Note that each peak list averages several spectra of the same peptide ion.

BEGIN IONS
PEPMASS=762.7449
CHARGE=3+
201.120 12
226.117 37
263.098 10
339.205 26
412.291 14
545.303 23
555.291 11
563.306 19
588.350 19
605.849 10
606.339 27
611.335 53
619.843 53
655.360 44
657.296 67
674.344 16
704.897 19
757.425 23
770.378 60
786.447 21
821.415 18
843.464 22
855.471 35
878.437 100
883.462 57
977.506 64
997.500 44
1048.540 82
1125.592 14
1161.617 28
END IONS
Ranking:
1) RANGEELLNKLAVGFEELQR	0.99
Mods: none
Elemental formula: C99H164N30O32
Residues the ladder does not order: R1-E6, E17-R20
Ions assigned: int KLAV 412.291; y4 545.303; b10^2 563.306; b11-NH3^2 611.335; b11^2 619.843; b12^2 655.360; b6 657.296; y5 674.344; b13^2 704.897; b7 770.378; y6 821.415; a8 855.471; y7 878.437; b8 883.462; y8 977.506; b9 997.500; y9 1048.540; b10 1125.592; y10 1161.617

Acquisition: The sample was sourced from Zea mays. Fragmentation technique: CID.